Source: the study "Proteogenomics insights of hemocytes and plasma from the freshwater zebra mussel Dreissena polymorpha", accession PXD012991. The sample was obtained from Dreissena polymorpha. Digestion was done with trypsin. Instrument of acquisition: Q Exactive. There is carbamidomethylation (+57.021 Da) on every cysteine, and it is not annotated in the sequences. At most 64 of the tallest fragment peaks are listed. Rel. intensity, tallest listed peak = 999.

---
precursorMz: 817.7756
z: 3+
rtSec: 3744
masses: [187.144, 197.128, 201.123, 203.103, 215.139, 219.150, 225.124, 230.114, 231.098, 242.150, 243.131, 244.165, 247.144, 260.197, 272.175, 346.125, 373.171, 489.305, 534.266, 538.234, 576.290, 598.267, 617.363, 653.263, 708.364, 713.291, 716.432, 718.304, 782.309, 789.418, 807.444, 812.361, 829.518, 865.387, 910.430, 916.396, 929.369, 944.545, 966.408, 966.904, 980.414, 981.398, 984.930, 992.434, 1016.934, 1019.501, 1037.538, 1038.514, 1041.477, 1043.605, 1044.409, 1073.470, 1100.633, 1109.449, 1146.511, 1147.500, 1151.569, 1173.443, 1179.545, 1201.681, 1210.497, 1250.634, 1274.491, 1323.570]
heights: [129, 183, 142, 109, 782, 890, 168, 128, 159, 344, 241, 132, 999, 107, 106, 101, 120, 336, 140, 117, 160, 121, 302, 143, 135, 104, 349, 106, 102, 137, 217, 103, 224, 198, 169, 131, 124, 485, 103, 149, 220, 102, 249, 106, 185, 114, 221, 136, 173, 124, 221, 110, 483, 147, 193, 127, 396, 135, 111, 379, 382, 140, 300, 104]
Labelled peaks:
| m/z | ion |
|---|---|
| 225.124 | b2-NH3 |
| 242.150 | b2 |
| 260.197 | y2 |
| 373.171 | int TGVD |
| 489.305 | y4 |
| 576.290 | b10²⁺ |
| 617.363 | y5 |
| 708.364 | b6 |
| 716.432 | y6 |
| 789.418 | b7-H2O |
| 807.444 | b7 |
| 829.518 | y7 |
| 944.545 | y8 |
| 1037.538 | b9 |
| 1043.605 | y9 |
| 1100.633 | y10 |
| 1151.569 | b10 |
| 1201.681 | y11 |
| 1250.634 | b11 |
Candidate: LQVEHTVTENVTGVDLVQTQIK
Certainty: 99%
Modified residues: none
Calculated mass: 2450.3017 Da
Precursor error: +1.3 ppm
Cleavages seen: 14 of 21
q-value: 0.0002
Organism: Dreissena polymorpha
Measured neutral mass: 2450.305 Da
Residues the ladder does not order: L1-Q2, V3-T6, T8-E9, T19-Q20, I21-K22